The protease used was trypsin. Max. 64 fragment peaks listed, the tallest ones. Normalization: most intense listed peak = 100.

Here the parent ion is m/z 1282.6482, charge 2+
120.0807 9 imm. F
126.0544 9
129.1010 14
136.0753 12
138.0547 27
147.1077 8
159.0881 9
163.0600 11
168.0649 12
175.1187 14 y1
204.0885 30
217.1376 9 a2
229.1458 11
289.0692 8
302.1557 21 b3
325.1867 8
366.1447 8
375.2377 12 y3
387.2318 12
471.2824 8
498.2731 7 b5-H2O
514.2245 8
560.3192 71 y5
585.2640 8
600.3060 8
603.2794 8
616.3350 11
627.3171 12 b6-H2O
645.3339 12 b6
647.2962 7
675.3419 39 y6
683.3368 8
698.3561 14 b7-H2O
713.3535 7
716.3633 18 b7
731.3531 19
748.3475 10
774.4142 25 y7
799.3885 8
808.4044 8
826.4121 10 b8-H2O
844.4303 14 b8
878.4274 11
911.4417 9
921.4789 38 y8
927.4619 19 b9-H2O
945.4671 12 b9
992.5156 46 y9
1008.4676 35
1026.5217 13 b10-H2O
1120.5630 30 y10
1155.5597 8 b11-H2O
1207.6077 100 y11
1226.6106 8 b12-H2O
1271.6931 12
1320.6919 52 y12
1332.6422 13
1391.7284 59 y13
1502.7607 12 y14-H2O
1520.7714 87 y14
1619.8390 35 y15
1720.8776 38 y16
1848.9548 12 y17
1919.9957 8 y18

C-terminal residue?
R (arginine).

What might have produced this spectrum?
{"MLGLTEAQTVEALSQAFVDGQSLR": "90%"}

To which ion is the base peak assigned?
m/z 1207.6077, ion y11, the last 11 residues (SQAFVDGQSLR), charge 1+.

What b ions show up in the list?
b3, b6, b7, b8 and b9.